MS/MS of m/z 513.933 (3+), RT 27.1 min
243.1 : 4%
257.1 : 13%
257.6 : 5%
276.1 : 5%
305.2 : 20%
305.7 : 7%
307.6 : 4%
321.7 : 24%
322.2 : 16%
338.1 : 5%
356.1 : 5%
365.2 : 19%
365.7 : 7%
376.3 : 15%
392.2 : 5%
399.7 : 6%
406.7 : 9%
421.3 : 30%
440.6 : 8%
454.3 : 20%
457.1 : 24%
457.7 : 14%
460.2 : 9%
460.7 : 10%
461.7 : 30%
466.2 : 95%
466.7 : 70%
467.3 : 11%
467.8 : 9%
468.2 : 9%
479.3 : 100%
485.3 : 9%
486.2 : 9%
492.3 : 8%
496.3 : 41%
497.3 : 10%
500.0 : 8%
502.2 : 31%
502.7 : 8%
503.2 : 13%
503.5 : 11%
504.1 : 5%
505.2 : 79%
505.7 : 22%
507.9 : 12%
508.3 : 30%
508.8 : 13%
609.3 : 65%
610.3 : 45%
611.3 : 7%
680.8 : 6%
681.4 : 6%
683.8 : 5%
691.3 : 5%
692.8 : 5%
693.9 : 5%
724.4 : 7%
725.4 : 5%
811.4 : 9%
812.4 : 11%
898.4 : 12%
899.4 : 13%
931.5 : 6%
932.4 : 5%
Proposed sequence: (+304.21)-AHESSDPSHIR (99%)
Formula: C58[13C]7H103N19[15N]2O22
Share of listed intensity explained: 29%
Bonds covered: 5 of 10
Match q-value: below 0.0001
Protein's organism: Streptomyces formicae
Explained peaks:
| m/z | ion |
|---|---|
| 466.2 | b6++ |
| 609.3 | y5+ |
| 508.3 | p-H2O+++ |
| 321.7 | b3++ |
| 305.2 | y5++ |
| 365.2 | b4++ |
| 376.3 | b1+ |
| 257.1 | b2++ or y4++ |
| 898.4 | y8+ |
| 485.3 | a2+ |
| 406.7 | y7++ |
| 811.4 | y7+ |
| 724.4 | y6+ |
| 931.5 | b6+ |

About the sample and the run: The material is from Streptomyces formicae. Digest: trypsin. Spectra were recorded on Orbitrap Eclipse using CID fragmentation. Expect fragment mass errors of up to 0.5 m/z.